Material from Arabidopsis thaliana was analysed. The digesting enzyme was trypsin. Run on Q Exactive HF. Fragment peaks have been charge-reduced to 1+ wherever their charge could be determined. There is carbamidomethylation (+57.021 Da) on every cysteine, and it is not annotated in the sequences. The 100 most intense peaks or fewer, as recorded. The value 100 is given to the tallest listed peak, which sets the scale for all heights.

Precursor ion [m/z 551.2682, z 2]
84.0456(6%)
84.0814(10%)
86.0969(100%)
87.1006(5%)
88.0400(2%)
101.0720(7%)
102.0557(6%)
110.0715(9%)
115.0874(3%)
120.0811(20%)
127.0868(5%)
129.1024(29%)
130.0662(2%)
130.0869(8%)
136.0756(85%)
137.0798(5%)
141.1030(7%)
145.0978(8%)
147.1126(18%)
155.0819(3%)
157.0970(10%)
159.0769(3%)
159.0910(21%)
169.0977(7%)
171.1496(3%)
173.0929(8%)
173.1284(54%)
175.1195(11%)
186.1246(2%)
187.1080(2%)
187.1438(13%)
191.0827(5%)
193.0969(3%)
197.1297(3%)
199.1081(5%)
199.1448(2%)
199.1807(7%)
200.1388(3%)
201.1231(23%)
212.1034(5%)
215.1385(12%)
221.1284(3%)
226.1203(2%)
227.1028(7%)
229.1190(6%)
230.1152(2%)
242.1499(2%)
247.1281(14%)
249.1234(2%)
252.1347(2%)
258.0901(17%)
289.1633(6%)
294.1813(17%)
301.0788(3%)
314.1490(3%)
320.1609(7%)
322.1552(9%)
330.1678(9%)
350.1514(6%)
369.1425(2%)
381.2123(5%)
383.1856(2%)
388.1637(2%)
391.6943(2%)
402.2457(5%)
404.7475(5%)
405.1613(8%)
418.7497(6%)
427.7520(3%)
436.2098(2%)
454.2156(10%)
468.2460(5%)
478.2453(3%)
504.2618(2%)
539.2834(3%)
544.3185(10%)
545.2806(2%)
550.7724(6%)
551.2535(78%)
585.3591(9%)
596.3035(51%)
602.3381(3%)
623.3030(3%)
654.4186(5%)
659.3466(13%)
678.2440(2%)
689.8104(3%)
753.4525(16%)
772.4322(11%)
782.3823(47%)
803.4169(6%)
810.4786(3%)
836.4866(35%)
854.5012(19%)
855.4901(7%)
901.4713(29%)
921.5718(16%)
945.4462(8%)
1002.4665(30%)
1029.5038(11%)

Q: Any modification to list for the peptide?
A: Modifications to report: none.

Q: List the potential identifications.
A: VGYWGASSFK, 0.90

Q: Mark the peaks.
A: imm(K-NH3) at 84.08 | imm(F) at 120.08 | a2 at 129.10 | y1-NH3 at 130.09 | imm(Y) at 136.08 | imm(Y) isotope at 137.08 | y1 at 147.11 | b2 at 157.10 | imm(W) at 159.09 | y2 at 294.18 | b3 at 320.16 | y3 at 381.21 | y7-NH3++ at 383.19 | y7++ at 391.69 | y4 at 468.25 | y5 at 539.28 | y6 at 596.30 | y7 at 782.38 | y8 at 945.45 | y9 at 1002.47

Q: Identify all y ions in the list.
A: y1, y2, y3, y4, y5, y6, y7, y8 and y9.

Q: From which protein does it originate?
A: DENN domain and WD repeat-containing protein SCD1 (SCD1, Q8RXA7), residues 751 to 760 (other genes whose proteins hold it: 1).

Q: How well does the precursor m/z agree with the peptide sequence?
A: The computed m/z is 551.2718; the error is therefore -6.6 ppm.